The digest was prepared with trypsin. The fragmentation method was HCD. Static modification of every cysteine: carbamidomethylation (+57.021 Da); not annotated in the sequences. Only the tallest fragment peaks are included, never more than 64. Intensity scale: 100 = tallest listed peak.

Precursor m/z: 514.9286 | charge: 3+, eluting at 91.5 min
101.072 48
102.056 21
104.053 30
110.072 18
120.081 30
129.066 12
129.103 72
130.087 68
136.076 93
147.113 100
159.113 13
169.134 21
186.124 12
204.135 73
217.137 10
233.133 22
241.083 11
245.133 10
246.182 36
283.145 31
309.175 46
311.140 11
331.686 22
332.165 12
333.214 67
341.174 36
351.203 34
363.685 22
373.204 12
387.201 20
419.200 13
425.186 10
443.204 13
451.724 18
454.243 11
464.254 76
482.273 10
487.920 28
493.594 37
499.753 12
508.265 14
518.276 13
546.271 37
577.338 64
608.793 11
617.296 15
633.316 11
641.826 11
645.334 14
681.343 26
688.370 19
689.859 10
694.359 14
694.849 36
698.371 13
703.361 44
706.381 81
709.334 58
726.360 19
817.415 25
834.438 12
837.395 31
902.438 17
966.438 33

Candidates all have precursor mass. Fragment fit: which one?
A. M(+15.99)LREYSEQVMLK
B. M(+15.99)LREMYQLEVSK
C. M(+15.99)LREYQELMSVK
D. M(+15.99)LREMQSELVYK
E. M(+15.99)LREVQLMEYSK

M(+15.99)LREYQELMSVK, listed as C.

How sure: 0.99
Peak identities: 101.07 immonium Q, 102.06 immonium E, 104.05 immonium M, 129.10 y1-H2O, 130.09 y1-NH3, 136.08 immonium Y, 147.11 y1, 217.14 internal LM-CO, 233.13 a2, 245.13 internal LM, 246.18 y2, 332.17 internal LMS, 333.21 y3, 419.20 b6 2+, 464.25 y4, 482.27 b4-CH4SO, 493.59 parent-CH4SO 3+, 518.28 a4, 546.27 b4, 577.34 y5, 633.32 y10-NH3 2+, 641.83 y10 2+, 645.33 b5-CH4SO, 681.34 a5, 688.37 y6-H2O, 689.86 y11-NH3 2+, 698.37 y11 2+, 706.38 y6, 709.33 b5, 817.42 y7-NH3, 834.44 y7, 837.40 b6, 902.44 b7-CH4SO, 966.44 b7